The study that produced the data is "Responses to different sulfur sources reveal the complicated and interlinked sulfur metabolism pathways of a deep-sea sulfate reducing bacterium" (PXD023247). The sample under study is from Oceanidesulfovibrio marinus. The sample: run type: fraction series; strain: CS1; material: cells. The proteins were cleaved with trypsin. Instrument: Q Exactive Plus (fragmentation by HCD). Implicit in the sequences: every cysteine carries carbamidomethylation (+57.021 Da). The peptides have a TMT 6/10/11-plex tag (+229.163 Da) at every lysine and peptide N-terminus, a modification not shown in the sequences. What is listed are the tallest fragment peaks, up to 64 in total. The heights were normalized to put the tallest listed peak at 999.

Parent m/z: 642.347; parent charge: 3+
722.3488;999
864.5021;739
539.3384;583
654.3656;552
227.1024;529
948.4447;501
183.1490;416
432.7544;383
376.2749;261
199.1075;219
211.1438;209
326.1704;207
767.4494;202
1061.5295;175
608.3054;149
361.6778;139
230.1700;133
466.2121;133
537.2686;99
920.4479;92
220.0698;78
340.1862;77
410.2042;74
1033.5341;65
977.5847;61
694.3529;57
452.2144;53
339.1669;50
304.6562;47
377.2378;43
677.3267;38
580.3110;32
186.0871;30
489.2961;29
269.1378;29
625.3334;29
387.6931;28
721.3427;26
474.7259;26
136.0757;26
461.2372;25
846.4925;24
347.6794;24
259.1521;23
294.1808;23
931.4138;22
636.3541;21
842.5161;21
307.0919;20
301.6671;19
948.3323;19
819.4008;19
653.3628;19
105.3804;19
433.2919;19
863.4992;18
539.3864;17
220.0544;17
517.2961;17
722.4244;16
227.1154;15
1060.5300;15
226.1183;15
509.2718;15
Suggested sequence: FCANPELPLDYK, very strong
Chemical formula: C83[13C]8H139N17[15N]2O24S | Calculated monoisotopic mass: 1924.0170 Da | Organism: Oceanidesulfovibrio marinus | Observed mass: 1924.019 Da | Residues the ladder does not order: none
Fragment annotation: y1 376.2749 | y2 539.3384 | y3 654.3656 | y4 767.4494 | y5 864.5021 | y5++ 432.7544 | y6 977.5847 | y6++ 489.2961 | b1 377.2378 | b2 537.2686 | b3 608.3054 | b4 722.3488 | b5 819.4008 | b6 948.4447 | b7 1061.5295 | y3-H2O 636.3541 | y5-H2O 846.4925 | b6-NH3 931.4138 | a2 509.2718 | a3 580.3110 | a4 694.3529 | a6 920.4479 | a7 1033.5341 | LP-CO internal 183.1490 | AN internal 186.0871 | PE-CO internal 199.1075 | LP internal 211.1438 | PE internal 227.1024 | PLD internal 326.1704 | PEL internal 340.1862 | Imm-Y 136.0757 | cleaved tag 230.1700